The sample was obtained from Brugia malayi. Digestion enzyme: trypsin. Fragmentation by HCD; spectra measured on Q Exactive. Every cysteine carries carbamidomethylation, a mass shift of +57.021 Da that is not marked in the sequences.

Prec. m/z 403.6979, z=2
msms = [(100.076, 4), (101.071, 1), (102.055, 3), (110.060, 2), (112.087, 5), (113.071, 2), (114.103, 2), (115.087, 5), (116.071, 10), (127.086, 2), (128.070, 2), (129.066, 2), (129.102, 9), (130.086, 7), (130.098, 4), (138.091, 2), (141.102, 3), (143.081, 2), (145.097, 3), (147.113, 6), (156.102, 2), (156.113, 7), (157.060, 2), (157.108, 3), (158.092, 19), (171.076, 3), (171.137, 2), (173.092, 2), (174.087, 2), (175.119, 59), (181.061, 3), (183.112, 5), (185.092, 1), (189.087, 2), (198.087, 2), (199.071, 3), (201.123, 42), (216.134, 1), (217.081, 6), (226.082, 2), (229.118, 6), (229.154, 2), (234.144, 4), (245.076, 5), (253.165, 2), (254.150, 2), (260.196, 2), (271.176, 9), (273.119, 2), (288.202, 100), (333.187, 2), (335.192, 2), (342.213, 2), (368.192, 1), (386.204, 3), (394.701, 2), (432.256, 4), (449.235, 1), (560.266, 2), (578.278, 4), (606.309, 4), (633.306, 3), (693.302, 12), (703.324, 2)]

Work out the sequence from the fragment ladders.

At charge 2+, a precursor m/z of 403.6979 gives a neutral mass of 805.381 Da.

For the y series, read from the C-terminus and start from water plus a proton (19.018):
y1 147.113: +128.095 = K
y2 234.144: +87.031 = S
y3 335.192: +101.048 = T
y4 449.235: +114.043 = N
y5 578.278: +129.043 = E
y6 693.302: +115.024 = D
Whole peptide (MH+) minus the last y ion: 113.09 = L/I

Peptide match IDENTSK; calc. mass 805.382 Da. Note that the steps do not separate L from I.

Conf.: almost certain
Explained peaks: 147.113 [y1] | 234.144 [y2] | 335.192 [y3] | 449.235 [y4] | 578.278 [y5] | 693.302 [y6] | 229.118 [b2] | 129.102 [y1-H2O] | 130.086 [y1-NH3] | 216.134 [y2-H2O] | 560.266 [y5-H2O] | 201.123 [a2] | 102.055 [immonium E]